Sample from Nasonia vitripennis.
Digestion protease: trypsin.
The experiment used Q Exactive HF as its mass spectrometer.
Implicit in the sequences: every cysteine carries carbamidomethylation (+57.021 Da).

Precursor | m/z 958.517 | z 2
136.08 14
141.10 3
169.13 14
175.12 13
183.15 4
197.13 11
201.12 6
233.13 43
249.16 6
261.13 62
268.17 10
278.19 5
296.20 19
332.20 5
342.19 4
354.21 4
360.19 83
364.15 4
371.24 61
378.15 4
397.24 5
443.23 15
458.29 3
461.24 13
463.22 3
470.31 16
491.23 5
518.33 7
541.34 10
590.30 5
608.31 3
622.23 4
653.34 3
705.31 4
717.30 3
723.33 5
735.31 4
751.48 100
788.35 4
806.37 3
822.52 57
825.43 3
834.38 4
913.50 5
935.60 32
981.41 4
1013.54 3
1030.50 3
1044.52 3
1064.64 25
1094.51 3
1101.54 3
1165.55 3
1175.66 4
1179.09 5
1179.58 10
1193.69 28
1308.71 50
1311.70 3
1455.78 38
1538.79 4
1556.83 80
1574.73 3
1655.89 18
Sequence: M[Oxidation]LVTFDEELAPLAVPVR (secure)
Modifications: oxidation on M1 | Molecular formula: C87H142N20O26S | Calculated monoisotopic mass: 1915.0125 Da | Backbone bonds with an ion: 13 of 16 | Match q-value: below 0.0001 | Organism: Nasonia vitripennis | Measured neutral mass: 1915.019 Da | Stretches of unproven order: M1-L2, P11-L12, P15-V16
Interpreted peaks: 175.12 = y1, 197.13 = b2-CH4SO, 201.12 = internal-VT, 233.13 = a2, 261.13 = b2, 268.17 = internal-AVP, 296.20 = b3-CH4SO, 332.20 = a3, 342.19 = b3-H2O, 354.21 = y3-NH3, 360.19 = b3, 364.15 = internal-TFD, 371.24 = y3, 397.24 = b4-CH4SO, 443.23 = b4-H2O, 461.24 = b4, 470.31 = y4, 541.34 = y5, 590.30 = b5-H2O, 608.31 = b5, 723.33 = b6, 751.48 = y7, 822.52 = y8, 834.38 = b7-H2O, 935.60 = y9, 1064.64 = y10, 1094.51 = b9, 1101.54 = b10-CH4SO, 1165.55 = b10, 1193.69 = y11, 1308.71 = y12, 1455.78 = y13, 1556.83 = y14, 1655.89 = y15